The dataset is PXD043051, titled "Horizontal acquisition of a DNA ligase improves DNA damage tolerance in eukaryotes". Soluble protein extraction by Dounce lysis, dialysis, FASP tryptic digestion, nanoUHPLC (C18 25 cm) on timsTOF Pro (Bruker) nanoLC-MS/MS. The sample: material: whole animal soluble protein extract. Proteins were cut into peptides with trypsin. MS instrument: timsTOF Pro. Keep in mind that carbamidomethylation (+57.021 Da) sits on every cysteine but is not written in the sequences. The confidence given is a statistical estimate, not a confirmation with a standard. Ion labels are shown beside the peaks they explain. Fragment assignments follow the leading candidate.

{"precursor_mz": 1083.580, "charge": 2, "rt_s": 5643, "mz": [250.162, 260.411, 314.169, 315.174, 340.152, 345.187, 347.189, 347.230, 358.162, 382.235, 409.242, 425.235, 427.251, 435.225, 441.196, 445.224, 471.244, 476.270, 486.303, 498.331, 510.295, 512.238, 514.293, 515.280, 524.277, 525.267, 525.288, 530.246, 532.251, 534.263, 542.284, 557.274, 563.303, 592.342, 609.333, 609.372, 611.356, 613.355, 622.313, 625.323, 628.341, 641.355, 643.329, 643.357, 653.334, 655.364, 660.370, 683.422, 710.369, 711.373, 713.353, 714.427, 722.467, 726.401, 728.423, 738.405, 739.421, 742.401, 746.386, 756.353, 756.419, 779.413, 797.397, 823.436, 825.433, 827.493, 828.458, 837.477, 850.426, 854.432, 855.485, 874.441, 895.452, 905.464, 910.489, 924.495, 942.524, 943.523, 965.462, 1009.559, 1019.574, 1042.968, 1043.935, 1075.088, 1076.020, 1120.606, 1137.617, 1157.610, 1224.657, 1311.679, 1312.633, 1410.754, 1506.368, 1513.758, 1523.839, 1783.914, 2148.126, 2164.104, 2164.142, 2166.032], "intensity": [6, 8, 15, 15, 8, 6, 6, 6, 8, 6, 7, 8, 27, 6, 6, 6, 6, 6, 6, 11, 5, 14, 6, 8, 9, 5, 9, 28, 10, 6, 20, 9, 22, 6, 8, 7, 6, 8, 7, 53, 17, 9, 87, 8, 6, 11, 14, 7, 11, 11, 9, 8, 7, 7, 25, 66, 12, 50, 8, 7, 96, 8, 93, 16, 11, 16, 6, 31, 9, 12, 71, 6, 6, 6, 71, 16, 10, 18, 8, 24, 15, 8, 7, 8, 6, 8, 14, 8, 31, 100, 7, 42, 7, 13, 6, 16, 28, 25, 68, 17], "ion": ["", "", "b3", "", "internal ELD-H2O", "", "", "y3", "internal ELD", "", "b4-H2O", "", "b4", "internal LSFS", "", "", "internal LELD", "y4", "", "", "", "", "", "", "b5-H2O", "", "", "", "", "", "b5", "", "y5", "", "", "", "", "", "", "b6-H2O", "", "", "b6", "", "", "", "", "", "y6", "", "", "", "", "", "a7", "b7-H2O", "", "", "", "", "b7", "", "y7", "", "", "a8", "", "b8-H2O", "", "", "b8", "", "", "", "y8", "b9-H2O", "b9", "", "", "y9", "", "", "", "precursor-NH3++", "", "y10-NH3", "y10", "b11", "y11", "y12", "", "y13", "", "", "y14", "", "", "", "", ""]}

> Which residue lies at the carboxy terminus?
That is lysine (K).

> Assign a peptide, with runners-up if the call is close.
1. ALELDTLVSSQVLSFSEVTK 0.99

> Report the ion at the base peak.
Assignment for m/z 1311.679: y12, i.e. the last 12 residues (SSQVLSFSEVTK), charge 1+.

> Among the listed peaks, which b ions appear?
b3, b4, b5, b6, b7, b8, b9 and b11.